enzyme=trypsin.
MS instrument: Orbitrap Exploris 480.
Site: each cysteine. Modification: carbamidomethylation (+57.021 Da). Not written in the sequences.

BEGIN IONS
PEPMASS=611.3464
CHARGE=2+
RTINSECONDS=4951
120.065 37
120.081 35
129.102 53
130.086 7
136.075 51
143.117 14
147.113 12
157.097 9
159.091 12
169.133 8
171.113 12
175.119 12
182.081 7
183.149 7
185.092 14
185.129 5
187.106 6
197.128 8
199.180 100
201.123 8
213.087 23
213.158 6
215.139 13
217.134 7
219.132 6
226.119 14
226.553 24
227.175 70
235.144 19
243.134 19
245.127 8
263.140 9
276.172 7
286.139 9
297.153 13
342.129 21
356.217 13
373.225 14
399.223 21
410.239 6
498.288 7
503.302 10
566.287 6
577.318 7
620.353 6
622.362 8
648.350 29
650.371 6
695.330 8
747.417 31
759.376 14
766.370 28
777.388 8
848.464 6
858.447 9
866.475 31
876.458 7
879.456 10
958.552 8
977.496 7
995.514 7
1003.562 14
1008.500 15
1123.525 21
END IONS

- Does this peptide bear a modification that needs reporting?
  No.

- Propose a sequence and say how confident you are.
  ILEPFKGFAVT
How sure: 0.99

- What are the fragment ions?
  120.07	y1
120.08	imm(F)
199.18	a2
201.12	y2-H2O
219.13	y2
227.18	b2
356.22	b3
373.23	int(PFK)
648.35	int(PFKGFA)
848.46	y8-H2O
866.48	y8
995.51	y9
1003.56	b9

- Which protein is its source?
  UDP-N-acetylmuramate--L-alanine ligase (Ferpe_1897, H9UEK3), residues 107 to 117.

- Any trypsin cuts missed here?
  Yes; the enzyme missed 1, after K6.

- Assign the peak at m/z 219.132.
  That's y2 at m/z 219.132, in other words the last 2 residues (VT), charge 1+.